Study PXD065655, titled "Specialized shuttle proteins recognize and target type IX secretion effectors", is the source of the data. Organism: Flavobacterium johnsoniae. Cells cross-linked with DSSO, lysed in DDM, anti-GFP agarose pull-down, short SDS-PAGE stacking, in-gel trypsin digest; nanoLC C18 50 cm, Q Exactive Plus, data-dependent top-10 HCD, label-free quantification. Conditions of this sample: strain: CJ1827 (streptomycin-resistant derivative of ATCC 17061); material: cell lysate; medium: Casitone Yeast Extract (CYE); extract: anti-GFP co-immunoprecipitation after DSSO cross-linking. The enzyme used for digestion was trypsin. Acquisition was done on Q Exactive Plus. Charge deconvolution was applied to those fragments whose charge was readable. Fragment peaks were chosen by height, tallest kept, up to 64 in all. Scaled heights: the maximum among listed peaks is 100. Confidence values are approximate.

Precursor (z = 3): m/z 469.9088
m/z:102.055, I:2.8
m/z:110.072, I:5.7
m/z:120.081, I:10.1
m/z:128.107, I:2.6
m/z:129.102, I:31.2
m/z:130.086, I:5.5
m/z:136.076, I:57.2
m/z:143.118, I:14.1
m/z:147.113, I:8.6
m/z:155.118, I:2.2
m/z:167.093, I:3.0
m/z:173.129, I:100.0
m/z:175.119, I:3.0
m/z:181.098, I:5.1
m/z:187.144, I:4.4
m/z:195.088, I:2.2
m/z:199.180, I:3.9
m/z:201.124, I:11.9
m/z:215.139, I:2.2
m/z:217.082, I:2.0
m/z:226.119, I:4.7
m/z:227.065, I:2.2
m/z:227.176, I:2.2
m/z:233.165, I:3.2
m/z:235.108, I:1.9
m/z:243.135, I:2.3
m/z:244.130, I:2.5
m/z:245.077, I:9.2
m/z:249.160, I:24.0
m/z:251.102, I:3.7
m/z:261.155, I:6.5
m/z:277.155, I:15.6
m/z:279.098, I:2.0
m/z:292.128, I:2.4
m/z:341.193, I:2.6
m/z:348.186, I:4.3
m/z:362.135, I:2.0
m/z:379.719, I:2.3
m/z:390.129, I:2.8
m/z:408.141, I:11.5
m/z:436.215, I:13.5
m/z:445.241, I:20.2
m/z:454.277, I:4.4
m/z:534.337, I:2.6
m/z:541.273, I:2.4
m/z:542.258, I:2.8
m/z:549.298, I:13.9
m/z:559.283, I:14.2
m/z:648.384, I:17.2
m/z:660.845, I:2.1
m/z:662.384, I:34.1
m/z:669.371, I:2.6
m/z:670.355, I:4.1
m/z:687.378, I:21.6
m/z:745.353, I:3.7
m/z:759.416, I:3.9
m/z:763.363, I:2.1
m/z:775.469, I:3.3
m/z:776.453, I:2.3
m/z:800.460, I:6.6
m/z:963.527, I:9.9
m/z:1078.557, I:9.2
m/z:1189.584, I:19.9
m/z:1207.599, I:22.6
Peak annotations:
- 147.113: y1 +K
- 261.155: y2 +N
- 348.186: y3 +S
- 445.241: y4 +P
- 559.283: y5 +N
- 687.378: y6 +K
- 800.460: y7 +I
- 963.527: y8 +Y
- 1078.557: y9 +D
- 1207.599: y10 +E
- 660.845: y11++ +L
- 201.124: b2 +SL
- 129.102: y1-H2O
- 130.086: y1-NH3
- 244.130: y2-NH3
- 541.273: y5-H2O
- 542.258: y5-NH3
- 669.371: y6-H2O
- 670.355: y6-NH3
- 1189.584: y10-H2O
- 173.129: a2
- 215.139: int LE-CO
- 217.082: int ED-CO
- 227.065: int ED-H2O
- 243.135: int LE
- 245.077: int ED
- 249.160: int YI-CO
- 251.102: int DY-CO
- 277.155: int YI
- 279.098: int DY
- 390.129: int EDY-H2O
- 408.141: int EDY
- 102.055: Imm-E
- 136.076: Imm-Y
Sequence: SLEDYIKNPSNK
Conf.: 0.99
Modifications: none
Error: +0.3 ppm
Share of listed intensity explained: 71%
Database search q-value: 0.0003
Protein match: Tetratricopeptide repeat-containing protein (SAMN05444388_1117, A0A1M5T6F1)
Residues: 325-336
Observed mass: 1406.705 Da
Order taken from the database: none